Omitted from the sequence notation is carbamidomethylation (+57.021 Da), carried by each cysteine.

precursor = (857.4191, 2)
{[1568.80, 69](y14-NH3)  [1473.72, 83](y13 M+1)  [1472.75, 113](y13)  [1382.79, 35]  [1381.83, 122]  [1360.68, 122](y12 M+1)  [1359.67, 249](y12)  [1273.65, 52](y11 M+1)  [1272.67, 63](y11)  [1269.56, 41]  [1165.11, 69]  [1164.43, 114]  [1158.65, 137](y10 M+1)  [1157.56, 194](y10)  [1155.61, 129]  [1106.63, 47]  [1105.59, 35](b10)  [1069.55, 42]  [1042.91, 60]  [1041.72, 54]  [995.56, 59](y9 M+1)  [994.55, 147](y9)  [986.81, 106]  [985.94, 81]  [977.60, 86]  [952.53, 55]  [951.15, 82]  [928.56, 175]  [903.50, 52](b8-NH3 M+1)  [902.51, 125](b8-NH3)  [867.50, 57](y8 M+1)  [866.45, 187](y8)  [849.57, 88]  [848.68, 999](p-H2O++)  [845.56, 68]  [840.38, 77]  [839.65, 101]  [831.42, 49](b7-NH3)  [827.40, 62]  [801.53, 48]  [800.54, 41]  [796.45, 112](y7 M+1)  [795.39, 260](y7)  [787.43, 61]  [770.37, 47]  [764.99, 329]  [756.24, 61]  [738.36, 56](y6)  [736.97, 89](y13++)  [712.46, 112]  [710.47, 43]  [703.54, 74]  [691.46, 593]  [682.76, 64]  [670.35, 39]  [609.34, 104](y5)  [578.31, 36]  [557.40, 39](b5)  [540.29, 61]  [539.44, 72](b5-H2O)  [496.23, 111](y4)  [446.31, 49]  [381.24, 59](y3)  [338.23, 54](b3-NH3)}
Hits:
  QLISDYQAGEIDFSK | 99%
Chemical formula: C76H116N18O27; Precursor mass error: -1.2 ppm; Share of listed intensity explained: 53%; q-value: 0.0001

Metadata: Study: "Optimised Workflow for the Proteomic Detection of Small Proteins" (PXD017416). Sample origin: Bacillus subtilis subsp. subtilis str. 168. Experimental condition: strain: 168 trp+; material: cells; extract: trypsin digest; method: LTQ Orbitrap Elite, CID. Proteins were subjected to digestion with trypsin. The peptide ions were fragmented by CID. Expect fragment mass errors of up to 0.5 m/z.